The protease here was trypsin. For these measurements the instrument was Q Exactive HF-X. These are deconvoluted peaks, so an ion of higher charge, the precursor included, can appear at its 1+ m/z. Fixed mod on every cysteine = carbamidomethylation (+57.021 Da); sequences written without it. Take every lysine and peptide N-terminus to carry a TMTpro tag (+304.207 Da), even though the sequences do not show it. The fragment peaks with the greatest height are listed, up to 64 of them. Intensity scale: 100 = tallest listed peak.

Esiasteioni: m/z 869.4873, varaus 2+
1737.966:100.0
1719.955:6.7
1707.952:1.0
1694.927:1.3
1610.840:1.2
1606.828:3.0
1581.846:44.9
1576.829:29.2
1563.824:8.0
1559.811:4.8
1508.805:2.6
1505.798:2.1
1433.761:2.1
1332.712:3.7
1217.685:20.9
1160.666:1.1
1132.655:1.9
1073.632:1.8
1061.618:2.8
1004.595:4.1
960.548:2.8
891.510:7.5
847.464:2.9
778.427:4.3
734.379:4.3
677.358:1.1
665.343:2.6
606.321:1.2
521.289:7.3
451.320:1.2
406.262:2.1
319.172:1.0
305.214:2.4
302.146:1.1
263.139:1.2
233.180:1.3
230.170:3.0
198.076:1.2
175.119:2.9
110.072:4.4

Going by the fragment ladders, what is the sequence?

In neutral form, the 2+ precursor at m/z 869.4873 has a mass of 1736.960 Da.

y series (read from the C-terminus; start 19.018, water plus a proton):
y1 175.119: +156.101 = R
y3 319.172: +144.053 = a gap that fits G + S (order open)
y ion 606.321: +287.149 = a gap that fits M + R (order open)
y ion 677.358: +71.037 = A
y ion 734.379: +57.021 = G
y ion 847.464: +113.085 = L/I
y ion 960.548: +113.084 = L/I
y ion 1073.632: +113.084 = L/I
y ion 1160.666: +87.034 = S
y ion 1217.685: +57.019 = G
y ion 1332.712: +115.027 = D
Whole peptide (MH+) minus the last y ion: 405.26 = T with the terminal +304.21

b series | from N-terminus | start H+ (1.007):
b1 406.262: +405.255 = T with the terminal +304.21
b2 521.289: +115.027 = D
b4 665.343: +144.054 = a gap that fits G + S (order open)
b5 778.427: +113.084 = L/I
b6 891.510: +113.083 = L/I
b7 1004.595: +113.085 = L/I
b8 1061.618: +57.023 = G
b9 1132.655: +71.037 = A

From these steps alone: TDGSLLLGA[287.149][144.053]R. I and L are not distinguished.

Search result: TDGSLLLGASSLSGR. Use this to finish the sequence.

SSL accounts for the 287.149 gap (calc. 287.148).
SG accounts for the 144.053 gap (calc. 144.053).
Its calculated mass is 1736.959 Da, and the precursor gives 1736.960.

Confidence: 99%
Peak labels: 175.119 is y1, 302.146 is y3-NH3, 305.214 is tag ion, 319.172 is y3, 406.262 is b1, 521.289 is b2, 606.321 is y6, 665.343 is b4, 677.358 is y7, 734.379 is y8, 778.427 is b5, 847.464 is y9, 891.510 is b6, 960.548 is y10, 1004.595 is b7, 1061.618 is b8, 1073.632 is y11, 1132.655 is b9, 1160.666 is y12, 1217.685 is y13, 1332.712 is y14, 1737.966 is p